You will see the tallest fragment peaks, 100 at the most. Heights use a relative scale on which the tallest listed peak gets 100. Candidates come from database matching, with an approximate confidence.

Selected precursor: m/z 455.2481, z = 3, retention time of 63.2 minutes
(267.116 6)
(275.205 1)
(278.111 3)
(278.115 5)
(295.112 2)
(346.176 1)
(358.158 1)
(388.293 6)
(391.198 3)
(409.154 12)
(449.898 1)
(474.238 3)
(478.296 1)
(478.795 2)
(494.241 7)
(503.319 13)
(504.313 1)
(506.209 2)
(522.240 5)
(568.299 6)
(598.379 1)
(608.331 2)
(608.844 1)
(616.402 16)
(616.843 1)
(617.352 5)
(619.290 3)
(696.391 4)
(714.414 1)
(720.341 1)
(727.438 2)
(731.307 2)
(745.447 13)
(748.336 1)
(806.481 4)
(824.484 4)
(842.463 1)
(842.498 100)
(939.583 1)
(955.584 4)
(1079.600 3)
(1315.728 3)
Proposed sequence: MYNIPELDIKK
Certainty: confident
Mods: none
Molecular formula: C62H102N14O18S
Theoretical neutral mass: 1362.7217 Da
Mass error: +0.5 ppm
Explained intensity: 87%
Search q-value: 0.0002
Source protein: Internal (Core) protein (A0A6M4B765)
Residues the ladder does not order: none
Fragment assignments: y2 +KK (275.205), y3 +I (388.293), y4 +D (503.319), y5 +L (616.402), y6 +E (745.447), y7 +P (842.498), y8 +I (955.584), y8^2+ (478.296), y10^2+ +YN (616.843), b2 +MY (295.112), b3 +N (409.154), b4 +I (522.240), b5 +P (619.290), b6 +E (748.336), y6-H2O (727.438), y7-H2O (824.484), y10-NH3^2+ (608.331), b6-NH3 (731.307), a2 (267.116), a4 (494.241), a6 (720.341), internal YN (278.115), internal YNI (391.198), internal PELDI (568.299), internal PELDIK (696.391)

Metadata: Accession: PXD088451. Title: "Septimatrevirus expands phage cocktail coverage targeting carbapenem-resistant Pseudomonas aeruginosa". Proteins extracted in SDT buffer at 95°C, FASP digestion with trypsin, peptides extracted with formic acid/acetonitrile into PEG-preloaded vials; nanoLC (RSLC, 2-column, 108 min) DDA on timsTOF HT. Digestion: trypsin. Data were collected on timsTOF HT.